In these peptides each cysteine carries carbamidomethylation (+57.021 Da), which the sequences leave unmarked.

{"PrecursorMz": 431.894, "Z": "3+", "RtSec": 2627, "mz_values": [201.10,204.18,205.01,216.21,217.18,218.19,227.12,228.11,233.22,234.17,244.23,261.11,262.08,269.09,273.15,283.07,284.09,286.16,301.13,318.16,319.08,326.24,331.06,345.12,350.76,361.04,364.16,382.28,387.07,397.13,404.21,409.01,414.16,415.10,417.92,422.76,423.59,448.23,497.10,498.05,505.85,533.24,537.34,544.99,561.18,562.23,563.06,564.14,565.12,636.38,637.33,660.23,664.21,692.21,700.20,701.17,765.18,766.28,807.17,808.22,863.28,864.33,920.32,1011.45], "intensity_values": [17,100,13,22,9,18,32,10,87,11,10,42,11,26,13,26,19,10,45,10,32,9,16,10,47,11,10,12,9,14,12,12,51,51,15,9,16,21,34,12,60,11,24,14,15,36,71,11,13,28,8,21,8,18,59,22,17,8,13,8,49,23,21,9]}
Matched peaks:
204.18: y2
319.08: y3
563.06: y5
700.20: y6
350.76: y6++
863.28: y7
505.85: y8++
562.23: y9++
422.76: b7-H2O++
565.12: b10-H2O++
564.14: y5 isotope
701.17: y6 isotope
864.33: y7 isotope
Rank 1: GILFYHMIDGK
Certainty: high, 99%
Alternatives: -
PTMs: none
Calculated mass: 1292.6587 Da
Share of listed intensity explained: 35%
Protein's organism: Bacillus subtilis
Precursor neutral mass: 1292.660 Da

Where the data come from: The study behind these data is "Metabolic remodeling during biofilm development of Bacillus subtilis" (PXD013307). Sample: Bacillus subtilis subsp. subtilis NCIB 3610 = ATCC 6051 = DSM 10. Digestion protease: trypsin. The data were collected using HCD fragmentation. Fragments were measured at unit resolution, so match them within 0.5 m/z.